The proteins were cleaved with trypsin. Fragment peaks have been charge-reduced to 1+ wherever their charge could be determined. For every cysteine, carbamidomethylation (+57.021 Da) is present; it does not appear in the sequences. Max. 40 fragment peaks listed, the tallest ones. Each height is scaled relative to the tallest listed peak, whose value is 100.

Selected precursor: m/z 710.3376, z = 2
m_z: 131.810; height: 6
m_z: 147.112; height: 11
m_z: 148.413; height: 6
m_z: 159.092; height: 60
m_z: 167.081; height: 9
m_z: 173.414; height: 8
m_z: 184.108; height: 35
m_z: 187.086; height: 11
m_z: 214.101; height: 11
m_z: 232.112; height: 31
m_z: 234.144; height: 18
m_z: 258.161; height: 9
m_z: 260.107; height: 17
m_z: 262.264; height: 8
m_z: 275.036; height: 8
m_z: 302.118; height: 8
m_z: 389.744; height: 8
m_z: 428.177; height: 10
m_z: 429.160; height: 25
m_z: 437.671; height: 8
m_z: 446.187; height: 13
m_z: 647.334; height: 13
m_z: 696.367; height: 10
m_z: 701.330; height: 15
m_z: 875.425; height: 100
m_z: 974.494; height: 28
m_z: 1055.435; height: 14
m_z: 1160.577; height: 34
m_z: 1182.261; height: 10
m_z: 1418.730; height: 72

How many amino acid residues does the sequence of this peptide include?
12 residues in total.

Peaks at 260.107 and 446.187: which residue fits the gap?
Observed 186.080, residue mass 186.079, matched to tryptophan (W).

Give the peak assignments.
- y1, 147.11
- W immonium, 159.09
- a2, 232.11
- y2, 234.14
- b2, 260.11
- b3-H2O, 428.18
- b3-NH3, 429.16
- b3, 446.19
- y6, 647.33
- parent-H2O(2+), 701.33
- y8, 875.43
- y9, 974.49
- b9-H2O, 1055.44
- y10, 1160.58

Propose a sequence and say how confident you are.
QMWVNNGNEISK
Certainty: 0.99

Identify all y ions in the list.
y1, y2, y6, y8, y9 and y10.

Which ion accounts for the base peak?
m/z 875.425 is identified as y8, representing the last 8 residues (NNGNEISK), charge 1+.

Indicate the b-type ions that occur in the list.
b2 and b3.